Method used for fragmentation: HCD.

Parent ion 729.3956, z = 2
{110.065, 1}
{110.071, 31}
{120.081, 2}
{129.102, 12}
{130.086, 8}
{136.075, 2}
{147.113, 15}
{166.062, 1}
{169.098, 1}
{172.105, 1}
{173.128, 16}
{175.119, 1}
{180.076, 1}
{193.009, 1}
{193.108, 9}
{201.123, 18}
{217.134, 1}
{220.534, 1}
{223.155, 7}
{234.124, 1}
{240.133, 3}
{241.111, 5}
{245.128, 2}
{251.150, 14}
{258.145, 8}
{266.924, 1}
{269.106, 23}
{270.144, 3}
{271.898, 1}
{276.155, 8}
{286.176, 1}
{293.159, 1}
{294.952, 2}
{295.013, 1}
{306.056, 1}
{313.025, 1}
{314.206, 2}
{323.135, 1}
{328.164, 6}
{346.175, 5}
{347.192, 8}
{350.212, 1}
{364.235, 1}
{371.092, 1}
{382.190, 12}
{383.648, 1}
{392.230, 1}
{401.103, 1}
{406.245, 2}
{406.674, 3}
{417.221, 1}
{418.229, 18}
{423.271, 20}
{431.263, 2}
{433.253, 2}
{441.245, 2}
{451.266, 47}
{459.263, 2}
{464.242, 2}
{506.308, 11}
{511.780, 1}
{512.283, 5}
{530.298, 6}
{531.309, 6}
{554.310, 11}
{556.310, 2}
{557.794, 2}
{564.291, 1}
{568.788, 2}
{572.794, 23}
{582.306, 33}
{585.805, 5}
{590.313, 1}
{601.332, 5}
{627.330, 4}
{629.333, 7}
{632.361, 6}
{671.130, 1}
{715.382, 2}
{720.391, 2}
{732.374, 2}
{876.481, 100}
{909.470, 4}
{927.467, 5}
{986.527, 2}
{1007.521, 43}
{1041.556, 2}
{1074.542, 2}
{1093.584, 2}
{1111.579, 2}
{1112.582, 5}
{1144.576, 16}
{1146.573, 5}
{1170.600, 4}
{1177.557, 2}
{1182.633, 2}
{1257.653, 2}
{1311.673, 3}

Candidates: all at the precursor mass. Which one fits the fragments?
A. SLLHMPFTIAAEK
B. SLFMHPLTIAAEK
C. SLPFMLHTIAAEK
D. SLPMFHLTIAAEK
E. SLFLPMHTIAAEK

The answer is A. The matched b and y ions number 20 for A, 15 for B, 15 for C, 15 for D and 15 for E.

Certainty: 0.99
Peaks accounted for: Imm-H at 110.07; Imm-F at 120.08; y1-18 at 129.10; y1-17 at 130.09; y1 at 147.11; a2 at 173.13; b2 at 201.12; internal-PF-28 at 217.13; internal-LH-28 at 223.16; internal-HM-28 at 241.11; internal-PF at 245.13; internal-LH at 251.15; y2-18 at 258.15; internal-HM at 269.11; y2 at 276.16; internal-TIA at 286.18; b3 at 314.21; internal-PFT-18 at 328.16; internal-PFT at 346.18; y3 at 347.19; internal-LLH at 364.24; internal-LHM at 382.19; y4 at 418.23; a4 at 423.27; b4-18 at 433.25; b4 at 451.27; b8^2+ at 464.24; b9-18^2+ at 511.78; internal-PFTIA at 530.30; y5 at 531.31; a5 at 554.31; b5-18 at 564.29; y10^2+ at 572.79; b5 at 582.31; internal-PFTIAA at 601.33; y11^2+ at 629.33; y6 at 632.36; precursor-18^2+ at 720.39; y8 at 876.48; b8-18 at 909.47; b8 at 927.47; y9 at 1007.52; b10-18 at 1093.58; y10 at 1144.58; b11 at 1182.63; y11 at 1257.65; b12 at 1311.67